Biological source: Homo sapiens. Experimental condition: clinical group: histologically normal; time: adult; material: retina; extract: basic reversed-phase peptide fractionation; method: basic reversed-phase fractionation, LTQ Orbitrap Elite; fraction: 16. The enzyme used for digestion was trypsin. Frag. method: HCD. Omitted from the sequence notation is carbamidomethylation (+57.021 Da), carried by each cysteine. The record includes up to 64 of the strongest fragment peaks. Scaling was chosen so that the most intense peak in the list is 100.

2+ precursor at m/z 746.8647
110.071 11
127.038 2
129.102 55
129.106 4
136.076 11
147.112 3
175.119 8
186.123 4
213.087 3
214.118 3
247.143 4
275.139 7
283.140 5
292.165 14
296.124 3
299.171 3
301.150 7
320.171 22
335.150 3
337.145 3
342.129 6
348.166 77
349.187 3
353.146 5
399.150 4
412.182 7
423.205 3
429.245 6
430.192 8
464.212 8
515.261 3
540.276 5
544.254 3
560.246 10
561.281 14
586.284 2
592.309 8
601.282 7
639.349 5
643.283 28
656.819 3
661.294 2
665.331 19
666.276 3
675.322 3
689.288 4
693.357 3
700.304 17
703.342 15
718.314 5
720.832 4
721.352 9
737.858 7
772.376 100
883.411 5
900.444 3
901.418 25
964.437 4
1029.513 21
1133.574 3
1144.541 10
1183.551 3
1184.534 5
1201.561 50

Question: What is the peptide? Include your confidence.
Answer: YKGDKEPNPASMR
Estimated confidence: confident, 99%

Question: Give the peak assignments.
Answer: 136.076: immonium Y | 175.119: y_1 | 186.123: internal KG | 275.139: b_2-17 | 283.140: internal NPA | 292.165: b_2 | 301.150: internal KGD | 349.187: b_3 | 429.245: internal KGDK | 430.192: internal GDKE | 464.212: b_4 | 544.254: y_5-17 | 561.281: y_5 | 592.309: b_5 | 601.282: y_11(2+) | 656.819: y_12-17(2+) | 665.331: y_12(2+) | 675.322: y_6 | 693.357: a_6 | 703.342: b_6-18 | 721.352: b_6 | 737.858: precursor-18(2+) | 772.376: y_7 | 883.411: y_8-18 | 901.418: y_8 | 1144.541: y_10 | 1183.551: y_11-18 | 1184.534: y_11-17 | 1201.561: y_11